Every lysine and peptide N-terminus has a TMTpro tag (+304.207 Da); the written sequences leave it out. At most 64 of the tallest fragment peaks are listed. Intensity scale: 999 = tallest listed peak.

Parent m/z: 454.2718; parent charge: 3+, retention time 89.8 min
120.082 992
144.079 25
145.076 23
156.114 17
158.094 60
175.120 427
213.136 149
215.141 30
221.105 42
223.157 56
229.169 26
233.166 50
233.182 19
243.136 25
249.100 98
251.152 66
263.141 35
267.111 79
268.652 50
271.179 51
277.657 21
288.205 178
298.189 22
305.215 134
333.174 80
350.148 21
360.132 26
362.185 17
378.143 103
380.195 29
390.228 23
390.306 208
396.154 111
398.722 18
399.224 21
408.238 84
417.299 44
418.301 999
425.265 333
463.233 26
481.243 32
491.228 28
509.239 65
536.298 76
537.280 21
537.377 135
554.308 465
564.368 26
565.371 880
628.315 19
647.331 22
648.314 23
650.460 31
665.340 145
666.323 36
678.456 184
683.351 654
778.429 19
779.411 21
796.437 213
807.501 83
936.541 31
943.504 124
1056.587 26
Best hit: LFLEEHIR
Match confidence: confident, 99%
Close rivals: -
Precursor mass error: +7.4 ppm; Matched intensity: 93%; Backbone bonds with an ion: 7 of 7; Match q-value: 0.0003; Taxon: Mus musculus; Neutral mass: 1359.794 Da; Order not shown by the fragments: none
Peak annotations: 120.082 immonium F | 158.094 y1-NH3 | 175.120 y1 | 213.136 y3^2 | 215.141 LE-CO internal | 223.157 HI-CO internal | 243.136 LE internal | 249.100 EH-H2O internal | 251.152 HI internal | 267.111 EH internal | 268.652 y4-H2O^2 | 271.179 y2-NH3 | 277.657 y4^2 | 288.205 y2 | 305.215 whole tag | 333.174 y5-H2O^2 | 362.185 EHI-H2O internal | 378.143 EEH-H2O internal | 380.195 EHI internal | 390.306 a1 | 396.154 EEH internal | 398.722 y6^2 | 408.238 y3-NH3 | 418.301 b1 | 425.265 y3 | 509.239 LEEH internal | 536.298 y4-H2O | 537.280 y4-NH3 | 537.377 a2 | 554.308 y4 | 565.371 b2 | 650.460 a3 | 665.340 y5-H2O | 666.323 y5-NH3 | 678.456 b3 | 683.351 y5 | 778.429 y6-H2O | 779.411 y6-NH3 | 796.437 y6 | 807.501 b4 | 936.541 b5 | 943.504 y7

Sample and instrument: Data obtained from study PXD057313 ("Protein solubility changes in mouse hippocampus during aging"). The analysed material came from Mus musculus. Recorded for this sample: run type: fraction series; material: hippocampus; fraction: 1. The digesting enzyme was trypsin. Instrument = Orbitrap Exploris 480; fragmentation = HCD.